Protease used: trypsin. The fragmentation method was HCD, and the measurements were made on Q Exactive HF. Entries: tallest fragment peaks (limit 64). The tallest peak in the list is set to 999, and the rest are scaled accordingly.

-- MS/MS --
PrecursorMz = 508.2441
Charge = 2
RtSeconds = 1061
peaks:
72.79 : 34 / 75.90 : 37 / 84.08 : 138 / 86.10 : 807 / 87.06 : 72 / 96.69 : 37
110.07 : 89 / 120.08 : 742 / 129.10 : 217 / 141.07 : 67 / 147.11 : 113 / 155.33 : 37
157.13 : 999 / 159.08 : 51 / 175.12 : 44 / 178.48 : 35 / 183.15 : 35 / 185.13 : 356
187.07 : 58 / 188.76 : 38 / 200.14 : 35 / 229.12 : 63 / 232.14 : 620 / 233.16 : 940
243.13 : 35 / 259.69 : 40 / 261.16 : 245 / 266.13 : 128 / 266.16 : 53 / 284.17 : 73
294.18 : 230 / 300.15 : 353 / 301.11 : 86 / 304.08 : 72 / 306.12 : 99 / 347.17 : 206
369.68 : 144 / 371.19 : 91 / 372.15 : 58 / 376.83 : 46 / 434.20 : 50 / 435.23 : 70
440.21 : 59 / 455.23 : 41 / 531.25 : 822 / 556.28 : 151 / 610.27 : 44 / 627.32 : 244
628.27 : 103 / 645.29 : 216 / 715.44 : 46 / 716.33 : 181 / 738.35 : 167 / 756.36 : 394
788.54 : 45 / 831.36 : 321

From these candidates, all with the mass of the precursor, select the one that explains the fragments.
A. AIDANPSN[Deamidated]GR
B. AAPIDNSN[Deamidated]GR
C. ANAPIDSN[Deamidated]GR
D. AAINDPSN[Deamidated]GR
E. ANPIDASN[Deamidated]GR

A, namely AIDANPSN[Deamidated]GR. Per candidate, the matched b and y ions number 12 for A, 4 for B, 4 for C, 6 for D and 4 for E.

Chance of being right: 99%
Peak labels: 175.12 [y1], 232.14 [y2], 347.17 [y3], 434.20 [y4], 531.25 [y5], 266.13 [y5²⁺], 645.29 [y6], 716.33 [y7], 831.36 [y8], 185.13 [b2], 300.15 [b3], 371.19 [b4], 628.27 [y6-NH3], 157.13 [a2], 159.08 [int. DA-CO], 187.07 [int. DA], 229.12 [int. ID], 301.11 [int. DAN], 86.10 [Imm-L/I], 87.06 [Imm-N]